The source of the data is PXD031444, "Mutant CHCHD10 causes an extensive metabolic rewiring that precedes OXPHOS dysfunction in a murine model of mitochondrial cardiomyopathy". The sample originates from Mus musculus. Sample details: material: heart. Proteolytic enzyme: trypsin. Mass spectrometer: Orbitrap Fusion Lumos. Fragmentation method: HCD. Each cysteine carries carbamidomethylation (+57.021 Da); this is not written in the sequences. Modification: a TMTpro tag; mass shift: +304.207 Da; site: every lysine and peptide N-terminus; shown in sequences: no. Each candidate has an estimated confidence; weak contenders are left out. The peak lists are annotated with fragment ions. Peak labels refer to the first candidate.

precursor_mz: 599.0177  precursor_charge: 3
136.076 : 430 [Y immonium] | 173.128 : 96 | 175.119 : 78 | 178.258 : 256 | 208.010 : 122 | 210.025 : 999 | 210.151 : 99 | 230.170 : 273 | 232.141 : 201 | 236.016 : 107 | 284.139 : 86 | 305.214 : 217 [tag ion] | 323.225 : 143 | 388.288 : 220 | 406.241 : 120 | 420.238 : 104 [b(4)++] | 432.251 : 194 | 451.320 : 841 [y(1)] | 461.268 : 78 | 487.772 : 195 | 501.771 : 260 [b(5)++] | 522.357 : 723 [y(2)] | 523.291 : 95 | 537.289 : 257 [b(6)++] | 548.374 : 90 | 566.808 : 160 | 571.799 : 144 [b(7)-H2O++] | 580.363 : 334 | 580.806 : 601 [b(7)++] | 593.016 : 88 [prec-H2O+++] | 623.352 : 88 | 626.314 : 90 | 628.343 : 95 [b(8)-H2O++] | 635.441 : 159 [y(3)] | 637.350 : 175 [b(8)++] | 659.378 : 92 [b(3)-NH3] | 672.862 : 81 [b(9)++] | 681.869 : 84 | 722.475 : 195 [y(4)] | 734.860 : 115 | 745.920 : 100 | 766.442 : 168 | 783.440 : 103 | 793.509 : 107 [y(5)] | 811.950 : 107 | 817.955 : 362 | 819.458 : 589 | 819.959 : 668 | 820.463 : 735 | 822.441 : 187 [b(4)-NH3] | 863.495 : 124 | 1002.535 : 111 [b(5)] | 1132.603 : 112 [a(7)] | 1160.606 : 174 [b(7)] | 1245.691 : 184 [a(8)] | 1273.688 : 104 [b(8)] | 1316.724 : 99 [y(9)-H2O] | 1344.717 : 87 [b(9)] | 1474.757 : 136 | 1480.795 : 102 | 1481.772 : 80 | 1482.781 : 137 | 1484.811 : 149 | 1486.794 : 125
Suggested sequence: RNTYYASIAK, confident
Mods: only the fixed ones
Chemical formula: C69[13C]14H133N17[15N]4O22
Calculated mass: 1794.0285 Da
Precursor mass error: +1.5 ppm
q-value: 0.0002
Organism: Mus musculus
Neutral mass: 1794.031 Da
Residues the ladder does not order: R1-Y4